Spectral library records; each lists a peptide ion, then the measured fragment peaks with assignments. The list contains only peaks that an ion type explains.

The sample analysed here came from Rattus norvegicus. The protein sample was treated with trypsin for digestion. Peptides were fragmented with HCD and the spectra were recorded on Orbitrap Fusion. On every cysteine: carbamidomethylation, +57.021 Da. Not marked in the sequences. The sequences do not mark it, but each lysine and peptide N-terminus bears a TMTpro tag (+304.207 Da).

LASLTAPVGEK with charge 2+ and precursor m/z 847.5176
169.097	3	int(AP)
169.133	4	int(PV-CO)
197.128	5	int(PV)
254.149	3	int(PVG)
305.214	43	tag ion
373.208	2	int(ASLT)
383.192	6	int(PVGE)
390.303	27	a1
418.298	80	b1
451.320	58	y1
461.340	3	a2
489.335	41	b2
548.372	7	a3
558.357	7	b3-H2O
562.352	3	y2-H2O
576.367	45	b3
580.362	11	y2
637.383	55	y3
661.456	12	a4
671.441	16	b4-H2O
689.451	34	b4
736.451	9	y4
762.504	5	a5
772.487	19	b5-H2O
790.499	49	b5
815.493	5	y5-H2O
833.504	100	y5
838.516	3	prec-H2O^2
843.525	26	b6-H2O
861.536	42	b6
904.541	32	y6
958.588	3	b7
1005.589	21	y7
1029.664	2	a8
1057.655	9	b8
1118.674	6	y8
1205.704	9	y9
1243.719	3	b10
1276.741	9	y10
Conf.: near certain, 99%

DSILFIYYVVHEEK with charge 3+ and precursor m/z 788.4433
120.081	50	imm F
136.076	65	imm Y
201.123	6	int(SI)
235.144	5	int(YV-CO)
237.134	9	int(VH)
239.114	9	int(HE-CO)
249.098	5	int(HE-H2O)
263.139	9	int(YV)
267.109	12	int(HE)
299.139	14	int(YY-CO)
305.214	25	tag ion
327.133	12	int(YY)
366.176	4	int(VHE)
420.241	20	b1
423.735	35	y4^2
426.201	5	int(YYV)
440.217	4	int(IYY)
451.320	57	y1
473.269	7	y5^2
507.273	15	b2
562.351	6	y2-H2O
580.362	42	y2
592.362	8	a3
620.357	48	b3
691.394	7	y3-H2O
705.448	5	a4
709.405	63	y3
733.441	85	b4
846.463	56	y4
852.516	7	a5
880.509	100	b5
945.532	22	y5
965.596	4	a6
993.593	59	b6
1044.596	5	y6
1156.655	27	b7
1319.721	12	b8
1370.723	6	y8
Conf.: near certain, 99%

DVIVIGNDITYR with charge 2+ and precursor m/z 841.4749
136.076	15	imm Y
158.092	10	y1-NH3
175.119	60	y1
185.165	4	int(VI-CO)
213.159	4	int(VI)
230.077	3	int(ND)
237.123	11	int(TY-CO)
265.118	10	int(TY)
287.098	9	int(GND)
305.214	19	tag ion
312.228	5	int(VIV)
321.155	19	y2-NH3
338.182	11	y2
392.246	9	a1
400.182	17	int(IGND)
420.241	100	b1
422.203	11	y3-NH3
439.229	12	y3
491.314	14	a2
519.309	52	b2
534.303	4	y4-H2O
535.287	5	y4-NH3
552.313	97	y4
604.399	6	a3
632.393	61	b3
650.314	7	y5-NH3
667.340	7	y5
703.467	5	a4
731.461	48	b4
764.357	5	y6-NH3
838.404	19	y7
844.545	12	b5
845.549	13	b5 M+1
951.488	14	y8
1050.557	11	y9
1130.636	5	b8
1163.641	7	y10
1262.709	17	y11
Conf.: near certain, 99%

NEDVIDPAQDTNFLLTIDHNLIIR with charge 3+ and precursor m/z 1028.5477
120.081	6	imm F
141.102	6	int(PA-CO)
169.097	7	int(PA)
175.119	14	y1
185.092	4	int(DP-CO)
213.087	5	int(DP)
216.098	6	int(TN)
217.082	3	int(DT)
229.118	4	int(ID)
233.165	2	int(FL-CO)
234.123	3	int(NF-CO)
244.093	5	int(QD)
252.109	4	int(HN)
261.159	2	int(FL)
262.118	3	int(NF)
271.176	2	y2-NH3
284.124	7	int(DPA)
288.203	6	y2
297.155	18	int(PAQ)
305.214	6	tag ion
315.130	3	int(AQD)
327.130	5	int(QDT-H2O)
331.125	3	int(DTN)
345.140	3	int(QDT)
363.166	4	int(TNF)
365.193	2	int(HNL)
383.240	4	y6^2
401.287	7	y3
412.182	25	int(DPAQ)
419.257	9	b1
440.753	3	y7^2
478.193	6	int(DTNF)
478.277	3	int(HNLI)
480.220	4	int(IDHN)
497.295	2	y8^2
513.230	3	int(PAQDT)
514.370	6	y4
547.819	4	y9^2
548.299	7	b2
604.361	3	y10^2
627.273	5	int(PAQDTN)
628.413	9	y5
663.326	56	b3
734.400	6	a4
748.446	3	y6-NH3
762.395	49	b4
765.472	58	y6
847.483	3	a5
875.478	45	b5
880.499	22	y7
972.495	3	b6-H2O
990.505	100	b6
993.583	14	y8
1087.556	2	b7
1094.630	31	y9
1158.595	12	b8
1189.705	2	y10-H2O
1207.715	26	y10
1286.654	3	b9
1320.798	15	y11
1401.680	3	b10
1467.867	5	y12
1682.957	2	y14
Conf.: near certain, 99%

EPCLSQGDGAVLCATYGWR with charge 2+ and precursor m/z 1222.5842
158.092	2	y1-NH3
159.091	3	imm W
175.119	17	y1
230.095	4	int(PC-CO)
258.090	12	int(PC)
305.214	18	tag ion
333.122	3	int(CAT)
361.155	2	int(CLS)
361.197	4	y2
371.174	7	int(PCL)
406.261	30	a1
418.219	7	y3
434.256	100	b1
531.310	2	b2
581.282	6	y4
663.343	4	a3
682.329	2	y5
691.338	9	b3
753.367	6	y6
776.426	6	a4
804.423	6	b4
891.455	3	b5
913.397	7	y7
914.399	7	y7 M+1
1026.481	7	y8
1125.547	5	y9
1191.553	3	b8
1253.605	22	y11
1254.609	31	y11 M+1
1319.623	3	b10
1425.658	3	y13
1640.743	3	y15
Conf.: near certain, 99%

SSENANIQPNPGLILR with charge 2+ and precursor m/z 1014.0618
155.081	7	int(PG)
175.119	47	y1
212.103	8	int(PN)
268.165	15	int(PGL)
288.203	14	y2
305.214	44	tag ion
364.251	13	a1
366.177	14	int(PNPG)
381.249	18	int(PGLI)
392.246	42	b1
401.287	15	y3
451.282	7	a2
479.260	13	int(PNPGL)
479.278	13	b2
571.391	9	y5
580.325	10	a3
608.320	25	b3
651.417	20	y6-NH3
668.445	37	y6
694.368	11	a4
722.363	27	b4
765.404	11	a5
765.460	12	y7-NH3
793.401	22	b5
862.512	6	y8-NH3
879.539	100	y8
889.435	7	b6-H2O
890.419	6	b6-NH3
907.443	50	b6
990.568	14	y9-NH3
992.532	8	a7
1005.057	7	prec-H2O^2
1005.549	59	prec-NH3^2
1007.598	38	y9
1020.527	30	b7
1120.586	6	a8
1120.682	22	y10
1148.584	48	b8
1234.724	22	y11
1305.759	10	y12
1359.685	11	b10
1419.803	23	y13
1548.854	9	y14
1635.872	12	y15
1722.910	7	b14-NH3
Conf.: near certain, 99%